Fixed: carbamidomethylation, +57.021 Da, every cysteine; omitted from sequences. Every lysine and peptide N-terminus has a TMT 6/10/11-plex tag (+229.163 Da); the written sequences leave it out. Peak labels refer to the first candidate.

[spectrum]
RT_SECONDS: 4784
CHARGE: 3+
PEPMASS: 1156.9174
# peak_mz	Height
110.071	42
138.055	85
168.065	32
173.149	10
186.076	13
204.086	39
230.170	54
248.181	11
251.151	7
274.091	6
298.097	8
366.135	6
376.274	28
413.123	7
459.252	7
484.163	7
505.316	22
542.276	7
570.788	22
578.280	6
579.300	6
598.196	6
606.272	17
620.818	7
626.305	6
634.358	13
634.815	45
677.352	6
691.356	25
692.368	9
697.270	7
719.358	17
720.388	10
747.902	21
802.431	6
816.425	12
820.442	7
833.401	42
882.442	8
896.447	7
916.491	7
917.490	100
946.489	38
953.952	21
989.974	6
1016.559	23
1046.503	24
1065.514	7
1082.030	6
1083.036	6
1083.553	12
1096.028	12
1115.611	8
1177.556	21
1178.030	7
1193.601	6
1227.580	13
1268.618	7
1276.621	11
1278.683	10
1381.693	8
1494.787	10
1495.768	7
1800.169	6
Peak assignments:
* 376.274 = y1
* 505.316 = y2
* 634.358 = y3
* 820.442 = y4
* 917.490 = y5
* 459.252 = y5++
* 1016.559 = y6
* 1115.611 = y7
* 1278.683 = y8
* 1193.601 = y18++
* 606.272 = b3
* 719.358 = b4
* 833.401 = b5
* 946.489 = b6
* 1083.553 = b7
* 542.276 = b7++
* 570.788 = b8++
* 1268.618 = b9
* 634.815 = b9++
* 1381.693 = b10
* 691.356 = b10++
* 1494.787 = b11
* 747.902 = b11++
* 816.425 = b12++
* 896.447 = b13++
* 953.952 = b14++
* 1046.503 = b16++
* 1096.028 = b17++
* 1177.556 = b18++
* 1276.621 = b20++
* 802.431 = y4-H2O
* 1065.514 = b7-H2O
* 626.305 = b9-NH3++
* 578.280 = a3
* 251.151 = int. IH
* 298.097 = int. HC
* 413.123 = int. HCD
* 110.071 = H immonium
* 230.170 = tag ion
Peptide candidates:
* SCEINIHGQILHCDANVYVVPWEEK, confident, 99%
Monoisotopic mass: 3467.7372 Da; Share of listed intensity explained: 69%; Measured neutral mass: 3467.730 Da

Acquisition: In terms of species, the sample is from Bos taurus. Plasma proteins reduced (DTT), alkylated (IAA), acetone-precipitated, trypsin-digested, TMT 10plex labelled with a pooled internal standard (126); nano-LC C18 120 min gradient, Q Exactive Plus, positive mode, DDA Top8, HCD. Experimental condition: strain: Holstein; material: blood plasma. Protease for the digest: trypsin. What were the spectra measured on? Q Exactive Plus.